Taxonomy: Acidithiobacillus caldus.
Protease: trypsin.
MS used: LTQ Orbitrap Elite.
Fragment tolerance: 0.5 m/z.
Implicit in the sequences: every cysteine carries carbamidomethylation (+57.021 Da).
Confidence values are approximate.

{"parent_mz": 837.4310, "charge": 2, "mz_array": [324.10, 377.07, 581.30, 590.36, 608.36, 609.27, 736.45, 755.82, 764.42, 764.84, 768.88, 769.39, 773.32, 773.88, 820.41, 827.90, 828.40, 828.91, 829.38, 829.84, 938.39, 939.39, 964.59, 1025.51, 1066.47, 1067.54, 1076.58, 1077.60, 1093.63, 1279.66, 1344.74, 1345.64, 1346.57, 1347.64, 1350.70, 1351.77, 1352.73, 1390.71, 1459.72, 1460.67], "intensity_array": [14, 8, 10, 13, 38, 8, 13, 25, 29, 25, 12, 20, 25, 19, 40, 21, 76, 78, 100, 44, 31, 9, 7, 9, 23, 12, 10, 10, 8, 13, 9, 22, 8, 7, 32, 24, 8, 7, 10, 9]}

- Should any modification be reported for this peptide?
  No, there is none to report.

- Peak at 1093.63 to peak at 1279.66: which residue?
  The residue mass of tryptophan (W) is 186.08, which matches the gap of 186.03.

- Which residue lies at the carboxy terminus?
  Lysine (K)

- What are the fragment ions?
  [(608.36, "y5"), (736.45, "y6 +K"), (964.59, "y8 +EV"), (1093.63, "y9 +E"), (1279.66, "y10 +W"), (1350.70, "y11 +A"), (769.39, "y12^2+ +W"), (324.10, "b2 +HW"), (581.30, "b4 +AW"), (938.39, "b7 +EEV"), (1066.47, "b8 +K"), (1390.71, "b11 +PQV"), (764.42, "b12^2+ +H"), (590.36, "y5-H2O"), (1076.58, "y9-NH3"), (377.07, "b3-H2O"), (828.40, "precursor-H2O^2+"), (829.38, "precursor-NH3^2+"), (609.27, "y5 M+1"), (939.39, "b7 M+1"), (1067.54, "b8 M+1"), (1351.77, "y11 M+1")]

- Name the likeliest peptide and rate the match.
  HWAWEEVKPQVHK
Conf.: 99%

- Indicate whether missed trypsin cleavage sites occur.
  No, none.

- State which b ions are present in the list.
  b2, b4, b7, b8, b11 and b12.

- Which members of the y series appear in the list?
  y5, y6, y8, y9, y10, y11 and y12.

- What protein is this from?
  Adenosylhomocysteinase (ahcY, A0A1E7YY91), residues 333 to 345.